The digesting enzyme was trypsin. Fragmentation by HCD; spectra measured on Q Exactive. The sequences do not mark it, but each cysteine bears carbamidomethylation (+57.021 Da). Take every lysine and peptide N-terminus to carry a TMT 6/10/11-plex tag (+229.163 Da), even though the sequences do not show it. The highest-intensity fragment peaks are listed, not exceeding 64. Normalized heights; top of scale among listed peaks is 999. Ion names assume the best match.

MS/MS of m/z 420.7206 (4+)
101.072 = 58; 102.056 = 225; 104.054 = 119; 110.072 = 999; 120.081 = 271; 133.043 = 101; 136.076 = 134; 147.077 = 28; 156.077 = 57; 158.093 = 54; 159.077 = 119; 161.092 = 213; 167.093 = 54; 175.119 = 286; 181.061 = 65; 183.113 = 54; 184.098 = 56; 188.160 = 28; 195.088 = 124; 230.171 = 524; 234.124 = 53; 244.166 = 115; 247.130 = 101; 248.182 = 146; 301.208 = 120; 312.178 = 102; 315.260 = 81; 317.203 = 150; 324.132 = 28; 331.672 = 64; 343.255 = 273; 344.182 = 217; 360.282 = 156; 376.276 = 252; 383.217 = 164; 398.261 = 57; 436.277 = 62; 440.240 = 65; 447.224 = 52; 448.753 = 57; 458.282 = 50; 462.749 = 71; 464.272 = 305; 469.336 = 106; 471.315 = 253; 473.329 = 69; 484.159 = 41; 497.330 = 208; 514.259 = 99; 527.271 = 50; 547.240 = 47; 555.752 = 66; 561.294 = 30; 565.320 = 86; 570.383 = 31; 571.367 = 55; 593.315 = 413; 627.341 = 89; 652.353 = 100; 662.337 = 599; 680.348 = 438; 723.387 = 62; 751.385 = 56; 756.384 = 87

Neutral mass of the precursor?
The neutral mass is 1678.853 Da, from (m/z − 1.00728) × 4.

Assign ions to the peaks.
175.119 is y1, 312.178 is y2, 383.217 is y3, 514.259 is y4, 627.341 is y5, 756.384 is y6, 447.224 is y7 2+, 555.752 is y9 2+, 343.255 is b1, 471.315 is b2, 570.383 is b3, 462.749 is b6 2+, 527.271 is b7 2+, 158.093 is y1-NH3, 547.240 is y9-NH3 2+, 315.260 is a1, 324.132 is internal GHE, 484.159 is internal CGHE, 101.072 is imm Q, 102.056 is imm E, 104.054 is imm M, 110.072 is imm H, 133.043 is imm C(cam), 230.171 is tag ion

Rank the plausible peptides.
LQVCGHELMAHR (0.90)

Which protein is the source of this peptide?
Influenza virus NS1A binding protein a (IVNS1ABP, I3JUM7), residues 50 to 61.

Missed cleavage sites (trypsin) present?
Zero.

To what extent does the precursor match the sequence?
Calculated m/z 420.7222 implies an error of -3.9 ppm.